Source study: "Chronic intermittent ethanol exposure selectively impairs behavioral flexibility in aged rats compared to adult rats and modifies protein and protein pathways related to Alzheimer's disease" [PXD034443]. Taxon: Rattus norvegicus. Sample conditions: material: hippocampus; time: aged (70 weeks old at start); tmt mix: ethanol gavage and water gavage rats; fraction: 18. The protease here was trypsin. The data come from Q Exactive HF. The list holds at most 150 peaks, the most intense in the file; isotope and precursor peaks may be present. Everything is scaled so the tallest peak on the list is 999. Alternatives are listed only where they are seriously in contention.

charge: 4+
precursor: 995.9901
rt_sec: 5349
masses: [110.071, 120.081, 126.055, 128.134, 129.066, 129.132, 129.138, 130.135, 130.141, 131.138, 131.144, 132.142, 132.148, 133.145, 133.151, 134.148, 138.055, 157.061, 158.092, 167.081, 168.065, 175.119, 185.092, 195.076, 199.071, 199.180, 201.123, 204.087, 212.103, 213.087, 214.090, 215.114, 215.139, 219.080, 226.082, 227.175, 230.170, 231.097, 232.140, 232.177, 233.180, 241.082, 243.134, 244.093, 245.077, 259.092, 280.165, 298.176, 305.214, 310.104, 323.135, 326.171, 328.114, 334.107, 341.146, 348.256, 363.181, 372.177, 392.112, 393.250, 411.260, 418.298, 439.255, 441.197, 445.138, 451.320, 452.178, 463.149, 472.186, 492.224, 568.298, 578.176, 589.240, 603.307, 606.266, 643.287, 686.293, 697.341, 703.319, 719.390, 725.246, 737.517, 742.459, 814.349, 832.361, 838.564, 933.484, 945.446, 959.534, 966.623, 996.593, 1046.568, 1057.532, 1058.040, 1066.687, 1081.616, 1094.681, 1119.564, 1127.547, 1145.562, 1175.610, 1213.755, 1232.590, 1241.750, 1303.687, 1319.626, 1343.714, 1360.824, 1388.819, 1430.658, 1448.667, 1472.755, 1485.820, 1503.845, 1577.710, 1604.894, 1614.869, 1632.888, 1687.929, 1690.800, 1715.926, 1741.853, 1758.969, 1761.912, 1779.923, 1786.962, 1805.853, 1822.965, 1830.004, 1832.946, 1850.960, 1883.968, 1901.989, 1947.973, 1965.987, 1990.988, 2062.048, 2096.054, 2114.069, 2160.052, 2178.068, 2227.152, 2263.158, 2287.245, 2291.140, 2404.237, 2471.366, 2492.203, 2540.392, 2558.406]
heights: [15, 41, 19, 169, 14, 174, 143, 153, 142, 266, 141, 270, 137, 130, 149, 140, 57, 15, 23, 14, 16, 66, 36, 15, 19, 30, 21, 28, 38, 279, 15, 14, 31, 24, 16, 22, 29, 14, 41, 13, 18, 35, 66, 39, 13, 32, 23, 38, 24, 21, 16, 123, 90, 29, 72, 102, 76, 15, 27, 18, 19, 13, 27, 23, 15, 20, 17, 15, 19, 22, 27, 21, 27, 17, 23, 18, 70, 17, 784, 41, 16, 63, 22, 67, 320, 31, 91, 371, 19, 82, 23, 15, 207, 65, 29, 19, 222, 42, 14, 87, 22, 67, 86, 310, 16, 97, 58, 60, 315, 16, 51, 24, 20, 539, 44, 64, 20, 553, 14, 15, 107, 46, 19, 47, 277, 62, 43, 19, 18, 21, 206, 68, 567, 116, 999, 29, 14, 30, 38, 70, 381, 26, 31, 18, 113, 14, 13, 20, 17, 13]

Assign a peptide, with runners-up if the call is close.
[TMTpro]-K[TMTpro]TQQFFDEM[Oxidation]ADPDLLEESSSLLEPNEMGR (0.99)

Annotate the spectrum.
y1+ (175.119) | y2+ (232.140) | y3+ (363.181) | y4+ (492.224) | y5+ (606.266) | y6+ (703.319) | y7+ (832.361) | y8+ (945.446) | y10+ (1145.562) | y11+ (1232.590) | y12+ (1319.626) | y13+ (1448.667) | y14+ (1577.710) | y15+ (1690.800) | b1+ (737.517) | b2+ (838.564) | b3+ (966.623) | b4+ (1094.681) | b5+ (1241.750) | b6+ (1388.819) | b7+ (1503.845) | b8+ (1632.888) | b9+ (1779.923) | b10+ (1850.960) | b11+ (1965.987) | b13+ (2178.068) | b14+ (2291.140) | b15+ (2404.237) | y1-NH3+ (158.092) | y2-NH3+ (215.114) | y5-NH3+ (589.240) | y6-NH3+ (686.293) | y7-H2O+ (814.349) | y10-H2O+ (1127.547) | y13-H2O+ (1430.658) | b8-H2O+ (1614.869) | b9-CH4SO+ (1715.926) | b9-H2O+ (1761.912) | b10-CH4SO+ (1786.962) | b10-H2O+ (1832.946) | b11-CH4SO+ (1901.989) | b11-H2O+ (1947.973) | b13-CH4SO+ (2114.069) | b13-H2O+ (2160.052) | b14-CH4SO+ (2227.152) | a4+ (1066.687) | a5+ (1213.755) | a6+ (1360.824) | a8+ (1604.894) | a10+ (1822.965) | a14+ (2263.158) | internal-DP-CO (185.092) | internal-LL-CO (199.180) | internal-SL (201.123) | internal-PN (212.103) | internal-DP (213.087) | internal-LE-CO (215.139) | internal-M[Oxidation]A (219.080) | internal-NE-H2O (226.082) | internal-LL (227.175) | internal-EE-CO (231.097) | internal-EE-H2O (241.082) | internal-LE (243.134) | internal-NE (244.093) | internal-DE (245.077) | internal-EE (259.092) | internal-EPN-H2O (323.135) | internal-PDL (326.171) | internal-DPD (328.114) | internal-M[Oxidation]AD (334.107) | internal-EPN (341.146) | internal-LEE (372.177) | internal-DEM[Oxidation] (392.112) | internal-PDLL (439.255) | internal-DPDL (441.197) | internal-DEM[Oxidation]A (463.149) | internal-PNEM (472.186) | internal-PDLLE (568.298) | internal-PDLLEE (697.341) | imm F (120.081) | tag ion (305.214) | tag reporter (128.134) | tag reporter (129.132) | tag reporter (129.138) | tag reporter (130.135) | tag reporter (130.141) | tag reporter (131.138) | tag reporter (131.144) | tag reporter (132.142) | tag reporter (132.148) | tag reporter (133.145) | tag reporter (133.151) | tag reporter (134.148) | internal-DP isotope (214.090)
Probably co-isolated: [TMTpro]-LADDVDLEQVANETHGHVGADLAALC[Carbamidomethyl]SEAALQAIR [z=4] - b4+ (719.390) | y7+ (742.459) | b6+ (933.484) | b7+ (1046.568) | b8+ (1175.610)